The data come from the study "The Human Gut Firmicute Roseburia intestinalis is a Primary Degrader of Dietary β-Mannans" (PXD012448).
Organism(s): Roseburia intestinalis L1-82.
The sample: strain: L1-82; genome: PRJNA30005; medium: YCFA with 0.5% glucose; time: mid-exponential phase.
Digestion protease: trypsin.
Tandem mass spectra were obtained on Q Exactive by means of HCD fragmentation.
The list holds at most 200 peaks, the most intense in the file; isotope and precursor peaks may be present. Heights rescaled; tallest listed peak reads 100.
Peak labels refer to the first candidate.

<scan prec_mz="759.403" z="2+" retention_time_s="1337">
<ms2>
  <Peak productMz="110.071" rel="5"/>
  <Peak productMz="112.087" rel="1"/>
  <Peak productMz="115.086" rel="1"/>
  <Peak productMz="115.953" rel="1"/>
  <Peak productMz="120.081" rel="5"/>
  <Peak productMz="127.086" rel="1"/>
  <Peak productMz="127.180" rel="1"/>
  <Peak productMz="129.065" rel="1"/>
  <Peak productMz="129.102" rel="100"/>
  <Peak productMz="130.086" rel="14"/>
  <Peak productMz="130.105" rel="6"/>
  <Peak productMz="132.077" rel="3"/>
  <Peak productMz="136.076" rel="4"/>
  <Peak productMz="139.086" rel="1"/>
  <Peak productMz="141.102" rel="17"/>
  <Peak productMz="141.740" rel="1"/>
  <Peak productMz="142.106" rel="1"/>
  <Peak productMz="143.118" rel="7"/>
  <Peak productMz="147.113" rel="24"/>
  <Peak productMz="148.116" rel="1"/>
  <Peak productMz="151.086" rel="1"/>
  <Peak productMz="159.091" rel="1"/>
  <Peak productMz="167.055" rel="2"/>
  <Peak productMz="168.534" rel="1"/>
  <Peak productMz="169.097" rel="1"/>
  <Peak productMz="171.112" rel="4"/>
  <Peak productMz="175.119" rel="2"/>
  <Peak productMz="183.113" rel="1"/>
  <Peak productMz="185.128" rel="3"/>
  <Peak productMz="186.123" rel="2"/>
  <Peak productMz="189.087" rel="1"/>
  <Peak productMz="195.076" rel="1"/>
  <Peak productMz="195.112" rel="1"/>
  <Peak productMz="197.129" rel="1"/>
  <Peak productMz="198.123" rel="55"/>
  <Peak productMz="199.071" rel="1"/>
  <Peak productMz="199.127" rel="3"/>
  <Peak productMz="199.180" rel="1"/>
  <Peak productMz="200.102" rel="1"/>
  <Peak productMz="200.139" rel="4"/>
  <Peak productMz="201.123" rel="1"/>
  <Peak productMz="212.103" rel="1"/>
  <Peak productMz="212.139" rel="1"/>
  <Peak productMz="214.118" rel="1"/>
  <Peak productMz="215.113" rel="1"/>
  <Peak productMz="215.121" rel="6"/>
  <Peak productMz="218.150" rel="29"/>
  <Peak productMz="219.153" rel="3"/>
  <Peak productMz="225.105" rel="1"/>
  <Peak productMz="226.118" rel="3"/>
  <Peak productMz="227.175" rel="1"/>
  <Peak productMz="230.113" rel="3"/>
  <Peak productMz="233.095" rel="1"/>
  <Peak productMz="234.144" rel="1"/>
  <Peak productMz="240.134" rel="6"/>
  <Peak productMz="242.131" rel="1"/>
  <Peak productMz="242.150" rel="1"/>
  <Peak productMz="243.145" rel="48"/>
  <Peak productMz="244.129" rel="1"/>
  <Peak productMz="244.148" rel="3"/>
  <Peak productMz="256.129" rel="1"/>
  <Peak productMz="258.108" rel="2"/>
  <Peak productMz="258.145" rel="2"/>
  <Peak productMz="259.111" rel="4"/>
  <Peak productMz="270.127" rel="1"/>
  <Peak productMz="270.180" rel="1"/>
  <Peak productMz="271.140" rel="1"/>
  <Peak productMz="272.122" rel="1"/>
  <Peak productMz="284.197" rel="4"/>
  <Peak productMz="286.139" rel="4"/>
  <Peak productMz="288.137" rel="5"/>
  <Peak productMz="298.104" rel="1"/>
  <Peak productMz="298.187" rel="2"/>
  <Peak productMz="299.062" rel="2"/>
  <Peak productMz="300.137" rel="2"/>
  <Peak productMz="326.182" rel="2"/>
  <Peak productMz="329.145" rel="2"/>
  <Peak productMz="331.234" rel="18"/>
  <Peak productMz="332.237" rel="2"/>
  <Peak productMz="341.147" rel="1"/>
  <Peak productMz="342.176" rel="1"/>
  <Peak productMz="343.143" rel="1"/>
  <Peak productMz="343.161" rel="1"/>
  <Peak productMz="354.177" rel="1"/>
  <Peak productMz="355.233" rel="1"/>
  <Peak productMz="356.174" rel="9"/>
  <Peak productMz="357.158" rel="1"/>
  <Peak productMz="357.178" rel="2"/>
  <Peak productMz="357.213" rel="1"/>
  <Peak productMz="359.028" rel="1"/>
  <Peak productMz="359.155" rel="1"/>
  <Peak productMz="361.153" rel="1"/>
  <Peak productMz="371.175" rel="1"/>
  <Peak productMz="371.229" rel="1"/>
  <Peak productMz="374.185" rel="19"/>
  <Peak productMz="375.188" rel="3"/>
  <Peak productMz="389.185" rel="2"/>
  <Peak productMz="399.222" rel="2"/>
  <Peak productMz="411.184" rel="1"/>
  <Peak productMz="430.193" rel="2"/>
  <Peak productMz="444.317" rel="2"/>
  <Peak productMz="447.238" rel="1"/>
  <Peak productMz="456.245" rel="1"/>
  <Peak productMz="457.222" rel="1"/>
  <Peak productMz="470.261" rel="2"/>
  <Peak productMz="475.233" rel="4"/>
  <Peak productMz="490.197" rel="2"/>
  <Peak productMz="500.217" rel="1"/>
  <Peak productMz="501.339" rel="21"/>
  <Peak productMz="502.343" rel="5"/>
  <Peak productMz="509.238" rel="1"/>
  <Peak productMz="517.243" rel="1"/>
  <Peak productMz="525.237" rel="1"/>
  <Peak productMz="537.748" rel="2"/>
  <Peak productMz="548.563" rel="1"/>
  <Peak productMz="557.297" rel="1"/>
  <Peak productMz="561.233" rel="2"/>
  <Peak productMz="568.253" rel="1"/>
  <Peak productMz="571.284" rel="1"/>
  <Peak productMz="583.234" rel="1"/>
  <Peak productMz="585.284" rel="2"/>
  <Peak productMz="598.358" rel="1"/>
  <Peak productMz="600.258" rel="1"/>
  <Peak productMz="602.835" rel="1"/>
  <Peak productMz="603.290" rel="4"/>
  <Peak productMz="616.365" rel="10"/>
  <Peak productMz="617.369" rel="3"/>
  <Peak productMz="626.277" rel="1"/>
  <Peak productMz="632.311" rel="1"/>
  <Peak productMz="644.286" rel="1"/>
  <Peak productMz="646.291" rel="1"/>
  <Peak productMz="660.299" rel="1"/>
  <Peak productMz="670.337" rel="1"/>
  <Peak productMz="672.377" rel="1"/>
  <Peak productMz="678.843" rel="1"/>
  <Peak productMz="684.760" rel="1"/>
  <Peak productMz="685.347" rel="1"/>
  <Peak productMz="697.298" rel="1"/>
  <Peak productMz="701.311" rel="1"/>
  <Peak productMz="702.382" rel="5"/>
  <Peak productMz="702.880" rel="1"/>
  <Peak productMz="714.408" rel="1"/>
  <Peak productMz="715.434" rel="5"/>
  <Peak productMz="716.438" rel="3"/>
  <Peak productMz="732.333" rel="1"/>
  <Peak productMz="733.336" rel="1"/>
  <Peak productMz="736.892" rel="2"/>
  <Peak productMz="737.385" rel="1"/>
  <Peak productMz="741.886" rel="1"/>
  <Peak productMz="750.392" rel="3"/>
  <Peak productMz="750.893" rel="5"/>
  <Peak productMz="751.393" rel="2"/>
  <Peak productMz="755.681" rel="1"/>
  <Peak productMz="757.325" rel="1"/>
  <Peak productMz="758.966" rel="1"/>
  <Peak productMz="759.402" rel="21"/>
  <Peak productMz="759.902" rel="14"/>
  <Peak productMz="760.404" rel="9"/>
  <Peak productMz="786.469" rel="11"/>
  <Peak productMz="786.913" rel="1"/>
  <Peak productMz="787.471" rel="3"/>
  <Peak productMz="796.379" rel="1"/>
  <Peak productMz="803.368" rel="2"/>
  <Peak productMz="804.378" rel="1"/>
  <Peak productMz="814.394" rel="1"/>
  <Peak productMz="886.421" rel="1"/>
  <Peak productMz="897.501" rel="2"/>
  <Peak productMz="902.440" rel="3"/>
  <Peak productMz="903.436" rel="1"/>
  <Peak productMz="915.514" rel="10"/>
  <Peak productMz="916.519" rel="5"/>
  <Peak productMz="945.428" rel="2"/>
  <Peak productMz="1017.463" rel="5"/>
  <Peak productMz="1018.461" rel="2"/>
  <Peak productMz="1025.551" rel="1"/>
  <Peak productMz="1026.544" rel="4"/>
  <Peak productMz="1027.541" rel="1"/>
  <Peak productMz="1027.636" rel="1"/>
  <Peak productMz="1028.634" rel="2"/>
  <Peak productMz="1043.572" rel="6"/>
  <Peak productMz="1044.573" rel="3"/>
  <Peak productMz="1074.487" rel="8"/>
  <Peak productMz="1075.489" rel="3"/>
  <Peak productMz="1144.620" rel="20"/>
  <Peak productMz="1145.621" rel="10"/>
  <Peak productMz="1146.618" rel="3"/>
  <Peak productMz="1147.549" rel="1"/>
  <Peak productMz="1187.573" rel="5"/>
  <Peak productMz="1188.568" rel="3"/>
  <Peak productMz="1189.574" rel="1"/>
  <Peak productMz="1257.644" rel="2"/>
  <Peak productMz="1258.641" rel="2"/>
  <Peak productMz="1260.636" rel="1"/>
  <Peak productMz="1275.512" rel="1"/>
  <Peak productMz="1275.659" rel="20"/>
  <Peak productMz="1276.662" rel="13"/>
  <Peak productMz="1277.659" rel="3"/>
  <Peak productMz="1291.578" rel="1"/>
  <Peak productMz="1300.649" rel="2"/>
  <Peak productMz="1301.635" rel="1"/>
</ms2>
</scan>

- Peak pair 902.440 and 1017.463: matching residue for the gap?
  Between the peaks lies a gap of 115.023, matching aspartate (D), for which the residue mass is 115.027.

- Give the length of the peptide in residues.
  14 residues in total.

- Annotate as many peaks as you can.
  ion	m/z
y1-H2O	129.10
y1-NH3	130.09
y1-H2O isotope	130.11
AV-CO internal	143.12
y1	147.11
y1 isotope	148.12
AV internal	171.11
LA internal	185.13
IL-CO internal	199.18
y2-H2O	200.14
y2-NH3	201.12
TQ-H2O internal	212.10
y2	218.15
y2 isotope	219.15
b2-NH3	226.12
IL internal	227.18
TQ internal	230.11
MT internal	233.10
b2	243.15
b2 isotope	244.15
QE internal	258.11
VDG internal	272.12
GIL internal	284.20
AVD internal	286.14
QEA internal	329.15
y3	331.23
y3 isotope	332.24
TQE-H2O internal	341.15
MTQ-H2O internal	343.14
AVDG internal	343.16
GILA internal	355.23
b3-H2O	356.17
b3-NH3	357.16
b3-H2O isotope	357.18
TQE internal	359.16
MTQ internal	361.15
b3	374.19
b3 isotope	375.19
DGIL internal	399.22
TQEA internal	430.19
y4	444.32
a4	447.24
b4-H2O	457.22
b4	475.23
MTQE internal	490.20
y5	501.34
y5 isotope	502.34
b9^2+	509.24
b10^2+	537.75
b5-H2O	585.28
y6-H2O	598.36
b5	603.29
y6	616.37
y6 isotope	617.37
y13^2+	702.38
y13^2+ isotope	702.88
y7	715.43
y7 isotope	716.44
b6	732.33
b6 isotope	733.34
precursor-H2O^2+	750.39
precursor-NH3^2+	750.89
precursor-NH3^2+ isotope	751.39
precursor^2+	759.40
precursor^2+ isotope	759.90
precursor^2+ 2nd isotope	760.40
y8	786.47
y8 isotope	787.47
b7	803.37
b7 isotope	804.38
y9-H2O	897.50
b8	902.44
b8 isotope	903.44
y9	915.51
y9 isotope	916.52
b9	1017.46
b9 isotope	1018.46
y10-NH3	1026.54
y10-NH3 isotope	1027.54
y10	1043.57
y10 isotope	1044.57
b10	1074.49
b10 isotope	1075.49
y11	1144.62
y11 isotope	1145.62
y11 2nd isotope	1146.62
b11	1187.57
b11 isotope	1188.57
b11 2nd isotope	1189.57
y12-H2O	1257.64
y12-H2O isotope	1258.64
y12	1275.66
y12 isotope	1276.66
y12 2nd isotope	1277.66
b12	1300.65

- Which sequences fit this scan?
  [Carbamidomethyl]-GKMTQEAVDGILAK
Confidence in the match: 85%
Lower-ranked matches: nothing close

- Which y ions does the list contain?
  y1, y2, y3, y4, y5, y6, y7, y8, y9, y10, y11, y12 and y13.

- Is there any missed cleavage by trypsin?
  n = 1; after K2.